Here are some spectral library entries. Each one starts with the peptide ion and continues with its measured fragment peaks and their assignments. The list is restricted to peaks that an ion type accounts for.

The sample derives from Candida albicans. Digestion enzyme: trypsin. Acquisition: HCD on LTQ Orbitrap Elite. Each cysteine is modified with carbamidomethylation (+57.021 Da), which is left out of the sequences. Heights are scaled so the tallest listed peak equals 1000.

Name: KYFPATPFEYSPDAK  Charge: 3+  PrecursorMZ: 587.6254
[102.0559, 96] imm E
[120.0816, 204] imm F
[129.1031, 359] y1-18
[130.0871, 80] y1-17
[136.0765, 1000] imm Y
[147.1137, 161] y1
[159.0774, 102] internal DA-28
[187.0725, 81] internal DA
[201.1246, 94] y2-17
[213.0884, 54] internal PD
[217.1348, 112] internal FP-28
[218.1519, 133] y2
[245.1300, 69] internal FP
[270.1463, 63] internal PAT
[430.2325, 155] y4
[517.2642, 62] y5
[690.3651, 67] b6-18
[809.3702, 80] y7
[956.4419, 60] y8
Conf.: confident